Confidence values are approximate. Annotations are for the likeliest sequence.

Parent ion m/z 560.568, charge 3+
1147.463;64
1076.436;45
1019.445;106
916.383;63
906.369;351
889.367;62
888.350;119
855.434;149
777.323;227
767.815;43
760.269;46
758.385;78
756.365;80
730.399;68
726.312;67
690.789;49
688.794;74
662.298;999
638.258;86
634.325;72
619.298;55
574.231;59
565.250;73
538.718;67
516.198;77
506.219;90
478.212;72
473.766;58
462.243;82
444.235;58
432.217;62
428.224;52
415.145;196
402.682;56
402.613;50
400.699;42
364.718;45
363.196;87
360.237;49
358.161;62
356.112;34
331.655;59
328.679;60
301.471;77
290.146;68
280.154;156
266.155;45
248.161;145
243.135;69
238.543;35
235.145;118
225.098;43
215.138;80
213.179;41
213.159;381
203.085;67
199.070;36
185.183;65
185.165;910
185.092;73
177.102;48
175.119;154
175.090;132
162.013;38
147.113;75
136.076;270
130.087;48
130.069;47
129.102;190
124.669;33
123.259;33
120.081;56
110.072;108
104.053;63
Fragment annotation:
175.119  y1
290.146  y2
506.219  y4
619.298  y5
756.365  y6
916.383  y7
1076.436  y8
538.718  y8++
1147.463  y9
574.231  y9++
638.258  y11++
688.794  y12++
203.085  b2
175.090  a2
104.053  Imm-M
110.072  Imm-H
Top candidate: MATTGAAC[Carbamidomethyl]C[Carbamidomethyl]HLSEDR
Posterior probability: 99%
PTMs: carbamidomethylation on C8 and carbamidomethylation on C9
Monoisotopic mass: 1678.6862 Da
Intensity explained: 16%
Bonds covered: 11 of 14
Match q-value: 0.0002
Precursor neutral mass: 1678.682 Da
Looks chimeric with: VLEDPSDDTK/2 at m/z 559.76, with y1 147.113, b2 213.159, y2 248.161, y4 478.212, y5 565.250, y6 662.298, y7 777.323, y8 906.369

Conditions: The sample analysed here came from Sus scrofa domesticus. The peptides come from proteins digested with trypsin. Mass spectrometer: Q Exactive HF. Fragmentation method: HCD.